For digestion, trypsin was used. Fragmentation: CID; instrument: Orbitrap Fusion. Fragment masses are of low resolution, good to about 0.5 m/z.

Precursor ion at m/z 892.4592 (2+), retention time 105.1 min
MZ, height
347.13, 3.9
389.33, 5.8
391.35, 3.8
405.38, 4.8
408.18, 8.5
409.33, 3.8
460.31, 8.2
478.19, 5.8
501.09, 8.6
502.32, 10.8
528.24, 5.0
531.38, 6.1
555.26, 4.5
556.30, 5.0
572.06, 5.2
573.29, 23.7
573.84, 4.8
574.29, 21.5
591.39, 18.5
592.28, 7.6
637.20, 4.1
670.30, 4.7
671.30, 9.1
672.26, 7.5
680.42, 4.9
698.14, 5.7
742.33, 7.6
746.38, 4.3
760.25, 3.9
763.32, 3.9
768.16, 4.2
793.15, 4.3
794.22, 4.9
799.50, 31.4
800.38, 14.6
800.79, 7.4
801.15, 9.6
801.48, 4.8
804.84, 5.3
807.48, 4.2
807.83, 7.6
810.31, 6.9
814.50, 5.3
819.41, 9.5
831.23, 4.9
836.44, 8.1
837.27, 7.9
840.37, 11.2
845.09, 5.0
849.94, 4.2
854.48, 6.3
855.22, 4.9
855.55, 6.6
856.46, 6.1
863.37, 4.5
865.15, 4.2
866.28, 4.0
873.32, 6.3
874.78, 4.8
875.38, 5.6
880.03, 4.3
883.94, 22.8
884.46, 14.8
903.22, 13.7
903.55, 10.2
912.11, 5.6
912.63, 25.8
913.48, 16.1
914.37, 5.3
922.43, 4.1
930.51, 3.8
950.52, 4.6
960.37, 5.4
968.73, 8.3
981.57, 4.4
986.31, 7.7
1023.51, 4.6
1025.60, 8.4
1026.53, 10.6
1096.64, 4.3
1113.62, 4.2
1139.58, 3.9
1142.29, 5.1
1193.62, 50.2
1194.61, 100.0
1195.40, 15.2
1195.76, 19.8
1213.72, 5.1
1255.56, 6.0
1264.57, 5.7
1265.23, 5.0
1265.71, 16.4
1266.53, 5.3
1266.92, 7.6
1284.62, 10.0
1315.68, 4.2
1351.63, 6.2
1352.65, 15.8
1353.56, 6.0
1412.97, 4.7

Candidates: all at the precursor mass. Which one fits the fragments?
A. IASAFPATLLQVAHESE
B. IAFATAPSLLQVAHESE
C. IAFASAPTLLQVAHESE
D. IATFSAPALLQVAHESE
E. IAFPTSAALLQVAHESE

Result: D, IATFSAPALLQVAHESE. Totals of matched b and y ions: 9 for A, 11 for B, 9 for C, 13 for D and 10 for E.

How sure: 99%
Marked peaks:
| m/z | ion |
|---|---|
| 1194.61 | b12-H2O |
| 1193.62 | y11 |
| 799.50 | y7 |
| 912.63 | y8 |
| 573.29 | b6-H2O |
| 591.39 | b6 |
| 1265.71 | b13-H2O |
| 913.48 | y8 13C |
| 800.38 | y7 13C |
| 502.32 | b5-H2O |
| 671.30 | y6 |
| 501.09 | y4 |
| 1025.60 | y9 |
| 592.28 | b6 13C |
| 854.48 | b9-H2O |
| 1351.63 | y13 |
| 1266.53 | b13-H2O 13C |
| 405.38 | a4 |
| 670.30 | b7-H2O |
| 1113.62 | b11 |